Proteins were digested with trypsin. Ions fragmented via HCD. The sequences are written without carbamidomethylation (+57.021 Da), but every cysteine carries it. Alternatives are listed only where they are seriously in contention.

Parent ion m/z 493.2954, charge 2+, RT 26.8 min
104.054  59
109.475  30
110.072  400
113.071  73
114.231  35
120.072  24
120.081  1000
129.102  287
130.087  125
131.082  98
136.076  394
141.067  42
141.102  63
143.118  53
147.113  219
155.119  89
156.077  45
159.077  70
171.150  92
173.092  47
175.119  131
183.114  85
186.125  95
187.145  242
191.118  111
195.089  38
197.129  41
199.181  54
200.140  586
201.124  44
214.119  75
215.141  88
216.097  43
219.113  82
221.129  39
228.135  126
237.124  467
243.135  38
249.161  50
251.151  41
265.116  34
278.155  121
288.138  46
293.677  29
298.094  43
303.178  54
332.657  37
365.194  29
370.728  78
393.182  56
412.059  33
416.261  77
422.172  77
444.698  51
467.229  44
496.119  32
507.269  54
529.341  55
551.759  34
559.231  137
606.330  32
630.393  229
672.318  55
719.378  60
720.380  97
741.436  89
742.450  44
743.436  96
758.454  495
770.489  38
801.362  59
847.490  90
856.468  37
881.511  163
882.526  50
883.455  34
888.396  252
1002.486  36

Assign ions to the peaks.
y1 = 175.119 | y2 = 303.178 | y3 = 416.261 | y5 = 630.393 | y6 = 758.454 | b2 = 228.135 | y6-H2O++ = 370.728 | a2 = 200.140

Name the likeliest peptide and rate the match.
- NIQTLLQR (confidence 0.99)
Further peaks fit a co-eluting peptide: GTFATLSELHCDK (3+), giving y1 = 147.113 | b2 = 159.077 | y3 = 422.172 | y4 = 559.231 | y5 = 672.318 | y6 = 801.362 | y7 = 888.396